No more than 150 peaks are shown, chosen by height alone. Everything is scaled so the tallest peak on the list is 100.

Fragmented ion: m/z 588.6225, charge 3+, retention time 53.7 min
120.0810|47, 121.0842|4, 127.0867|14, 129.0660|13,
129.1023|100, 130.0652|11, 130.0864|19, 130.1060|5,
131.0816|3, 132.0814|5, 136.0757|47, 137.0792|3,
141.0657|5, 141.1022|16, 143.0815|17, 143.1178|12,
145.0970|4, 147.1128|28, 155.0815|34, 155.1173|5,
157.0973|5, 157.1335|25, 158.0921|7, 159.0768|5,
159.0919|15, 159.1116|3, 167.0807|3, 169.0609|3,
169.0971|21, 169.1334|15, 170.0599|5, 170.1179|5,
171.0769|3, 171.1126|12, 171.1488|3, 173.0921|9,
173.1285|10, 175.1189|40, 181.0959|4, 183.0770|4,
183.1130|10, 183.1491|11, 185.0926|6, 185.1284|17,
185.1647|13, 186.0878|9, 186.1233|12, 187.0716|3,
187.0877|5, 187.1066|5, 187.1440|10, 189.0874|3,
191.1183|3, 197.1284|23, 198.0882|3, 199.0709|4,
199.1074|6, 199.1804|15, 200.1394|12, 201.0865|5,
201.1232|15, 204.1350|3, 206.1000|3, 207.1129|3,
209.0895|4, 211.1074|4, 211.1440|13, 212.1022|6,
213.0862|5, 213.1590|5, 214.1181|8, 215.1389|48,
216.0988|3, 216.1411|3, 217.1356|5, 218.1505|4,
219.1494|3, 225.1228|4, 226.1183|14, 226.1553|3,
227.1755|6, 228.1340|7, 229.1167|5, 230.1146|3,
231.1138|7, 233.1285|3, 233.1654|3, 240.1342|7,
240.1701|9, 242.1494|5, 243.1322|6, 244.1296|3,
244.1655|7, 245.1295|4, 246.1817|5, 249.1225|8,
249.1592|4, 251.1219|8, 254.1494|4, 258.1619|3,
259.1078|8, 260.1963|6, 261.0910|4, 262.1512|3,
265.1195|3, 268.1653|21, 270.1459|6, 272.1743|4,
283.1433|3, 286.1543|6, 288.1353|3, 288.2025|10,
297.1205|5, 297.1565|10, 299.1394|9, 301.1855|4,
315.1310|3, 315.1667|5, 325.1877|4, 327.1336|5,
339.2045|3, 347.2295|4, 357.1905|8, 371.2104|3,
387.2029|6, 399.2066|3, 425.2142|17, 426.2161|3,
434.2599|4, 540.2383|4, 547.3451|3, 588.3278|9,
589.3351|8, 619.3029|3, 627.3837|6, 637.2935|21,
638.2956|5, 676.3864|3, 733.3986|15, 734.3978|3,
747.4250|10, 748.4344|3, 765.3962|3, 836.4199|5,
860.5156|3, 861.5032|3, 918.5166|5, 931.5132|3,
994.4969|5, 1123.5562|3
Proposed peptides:
1) EIPGIMEGTAKPDYSR - 0.90
Mods: none
Error: -5.8 ppm
Bond coverage: 9 of 15
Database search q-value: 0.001
Protein match: K(+)-insensitive pyrophosphate-energized proton pump (hppA, A0A1H5S673)
Position in protein: 550-565
Fragment assignments:
  136.0757 imm(Y)
  137.0792 imm(Y) 13C
  158.0921 y1-17
  175.1189 y1
  215.1389 a2
  216.1411 a2 13C
  225.1228 b2-18
  243.1322 b2
  262.1512 y2
  425.2142 y3
  426.2161 y3 13C
  540.2383 y4
  637.2935 y5
  638.2956 y5 13C
  765.3962 y6
  836.4199 y7
  994.4969 y9

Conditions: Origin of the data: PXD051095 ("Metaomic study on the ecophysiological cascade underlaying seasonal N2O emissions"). Experimental condition: organism: wastewater treatment plant microbial community; extract: total protein, tryptic peptides. The protease used was trypsin. Acquisition: HCD on Q Exactive Plus.